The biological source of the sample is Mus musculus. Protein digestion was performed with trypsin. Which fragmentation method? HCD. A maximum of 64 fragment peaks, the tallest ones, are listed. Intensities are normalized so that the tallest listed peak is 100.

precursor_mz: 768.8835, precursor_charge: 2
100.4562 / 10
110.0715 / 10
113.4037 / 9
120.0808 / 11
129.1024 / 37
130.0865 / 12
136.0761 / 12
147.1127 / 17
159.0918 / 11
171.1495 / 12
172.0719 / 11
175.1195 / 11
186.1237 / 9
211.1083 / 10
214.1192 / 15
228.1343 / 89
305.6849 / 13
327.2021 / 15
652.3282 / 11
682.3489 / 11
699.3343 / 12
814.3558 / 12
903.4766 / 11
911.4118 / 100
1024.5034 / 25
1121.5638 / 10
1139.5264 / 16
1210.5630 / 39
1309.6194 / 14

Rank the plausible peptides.
INVADLPDSSFSSGK (99%)

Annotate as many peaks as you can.
147.1127 y1 | 699.3343 y7 | 814.3558 y8 | 911.4118 y9 | 1024.5034 y10 | 1139.5264 y11 | 1210.5630 y12 | 1309.6194 y13 | 228.1343 b2 | 327.2021 b3 | 129.1024 y1-H2O | 130.0865 y1-NH3 | 186.1237 y2-H2O | 211.1083 b2-NH3 | 214.1192 int(NV) | 120.0808 immonium F